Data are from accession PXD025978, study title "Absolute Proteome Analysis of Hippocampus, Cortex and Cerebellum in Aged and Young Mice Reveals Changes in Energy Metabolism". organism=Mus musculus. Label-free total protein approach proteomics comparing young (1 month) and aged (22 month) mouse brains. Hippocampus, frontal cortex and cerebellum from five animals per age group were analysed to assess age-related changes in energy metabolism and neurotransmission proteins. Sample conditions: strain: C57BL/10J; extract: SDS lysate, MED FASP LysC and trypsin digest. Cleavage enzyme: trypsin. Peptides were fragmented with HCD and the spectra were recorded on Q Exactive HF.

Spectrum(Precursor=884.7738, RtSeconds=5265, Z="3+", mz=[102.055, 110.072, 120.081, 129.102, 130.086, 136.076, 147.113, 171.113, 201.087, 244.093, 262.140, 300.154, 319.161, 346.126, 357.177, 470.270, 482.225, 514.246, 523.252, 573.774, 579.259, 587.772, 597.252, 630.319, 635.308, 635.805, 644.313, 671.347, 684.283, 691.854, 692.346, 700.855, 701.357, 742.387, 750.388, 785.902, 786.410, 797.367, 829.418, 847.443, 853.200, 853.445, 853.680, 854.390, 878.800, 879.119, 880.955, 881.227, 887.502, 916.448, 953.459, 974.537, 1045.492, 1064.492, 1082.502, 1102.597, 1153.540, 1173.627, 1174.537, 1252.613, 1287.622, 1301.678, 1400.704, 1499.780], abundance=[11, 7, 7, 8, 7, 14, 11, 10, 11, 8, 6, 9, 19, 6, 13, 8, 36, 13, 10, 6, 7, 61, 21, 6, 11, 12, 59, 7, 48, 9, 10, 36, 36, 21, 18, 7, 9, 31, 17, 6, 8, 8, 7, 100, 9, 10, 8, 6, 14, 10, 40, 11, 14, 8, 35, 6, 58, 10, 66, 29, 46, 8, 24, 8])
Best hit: RLAENSASSEELLVAEVGISDYGDK 0.99
Formula: C112H182N30O44
Monoisotopic mass: 2651.2926 Da
Error: +2.6 ppm
Cleavages seen: 20 of 24
Protein match: Endoplasmic reticulum resident protein 29 (Erp29, P57759)
Location: 77-101
Order taken from the database: R1-E4, N5-S6
Ion assignments:
* 147.113 = y1
* 262.140 = y2
* 319.161 = y3
* 482.225 = y4
* 597.252 = y5
* 684.283 = y6
* 797.367 = y7
* 854.390 = y8
* 953.459 = y9
* 1082.502 = y10
* 1153.540 = y11
* 1252.613 = y12
* 470.270 = b4
* 671.347 = b6
* 742.387 = b7
* 829.418 = b8
* 916.448 = b9
* 1045.492 = b10
* 523.252 = b10++
* 1174.537 = b11
* 587.772 = b11++
* 1287.622 = b12
* 644.313 = b12++
* 1400.704 = b13
* 700.855 = b13++
* 1499.780 = b14
* 750.388 = b14++
* 785.902 = b15++
* 129.102 = y1-H2O
* 130.086 = y1-NH3
* 1064.492 = y10-H2O
* 514.246 = b10-H2O++
* 579.259 = b11-NH3++
* 635.308 = b12-H2O++
* 635.805 = b12-NH3++
* 691.854 = b13-H2O++
* 692.346 = b13-NH3++
* 171.113 = int VA
* 201.087 = int AE
* 244.093 = int EN
* 300.154 = int VAE
* 346.126 = int SEE
* 357.177 = int AEVG
* 102.055 = Imm-E
* 136.076 = Imm-Y
* 701.357 = b13++ iso1
* 786.410 = b15++ iso1